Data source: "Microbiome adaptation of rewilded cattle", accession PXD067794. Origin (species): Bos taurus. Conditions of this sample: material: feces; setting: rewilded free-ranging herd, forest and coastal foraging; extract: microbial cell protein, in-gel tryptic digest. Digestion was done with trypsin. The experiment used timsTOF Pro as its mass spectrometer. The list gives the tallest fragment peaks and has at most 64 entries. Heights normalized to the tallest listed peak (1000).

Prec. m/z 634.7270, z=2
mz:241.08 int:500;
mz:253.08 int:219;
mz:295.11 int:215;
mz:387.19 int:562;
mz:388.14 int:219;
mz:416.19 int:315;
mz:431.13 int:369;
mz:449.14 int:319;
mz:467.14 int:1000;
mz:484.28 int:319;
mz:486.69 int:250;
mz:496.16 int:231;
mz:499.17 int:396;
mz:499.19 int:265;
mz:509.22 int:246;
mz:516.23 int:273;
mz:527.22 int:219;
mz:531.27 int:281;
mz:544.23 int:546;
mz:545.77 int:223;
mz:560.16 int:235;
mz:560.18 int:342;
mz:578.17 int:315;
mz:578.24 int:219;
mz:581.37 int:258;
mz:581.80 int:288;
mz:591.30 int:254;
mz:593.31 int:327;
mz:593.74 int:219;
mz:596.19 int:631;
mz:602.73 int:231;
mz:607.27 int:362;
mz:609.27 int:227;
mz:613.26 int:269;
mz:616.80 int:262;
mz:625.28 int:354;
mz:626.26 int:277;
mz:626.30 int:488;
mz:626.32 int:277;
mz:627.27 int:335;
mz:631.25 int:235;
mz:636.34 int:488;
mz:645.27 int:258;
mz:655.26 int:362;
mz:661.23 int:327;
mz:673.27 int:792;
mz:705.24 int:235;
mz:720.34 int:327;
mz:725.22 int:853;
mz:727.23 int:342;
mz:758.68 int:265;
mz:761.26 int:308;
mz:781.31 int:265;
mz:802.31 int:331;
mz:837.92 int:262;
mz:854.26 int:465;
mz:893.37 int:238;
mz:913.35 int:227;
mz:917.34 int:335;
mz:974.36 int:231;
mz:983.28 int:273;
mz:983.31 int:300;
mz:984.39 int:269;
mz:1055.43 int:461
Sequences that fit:
1) GVEEEEEDGEM(+15.99): 99%
Mods: oxidation on M11; Monoisotopic mass: 1267.4398 Da; Error: -0.3 ppm; Share of listed intensity explained: 35%; Backbone bonds with an ion: 7 of 10; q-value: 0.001; Protein: Small nuclear ribonucleoprotein F (SNRPF, Q3T0Z8); Protein positions: 74-84; Protein's organism: Bos taurus; Order not shown by the fragments: G1-E3, E10-M11
Labelled peaks:
ion	m/z
internal EEE	388.14
y4-H2O	449.14
y4	467.14
a5	516.23
b5	544.23
y5-H2O	578.17
y5	596.19
a6	645.27
b6-H2O	655.26
y6-CH4SO	661.23
b6	673.27
y6	725.22
b7	802.31
y7	854.26
b8	917.34
b9	974.36
y8	983.31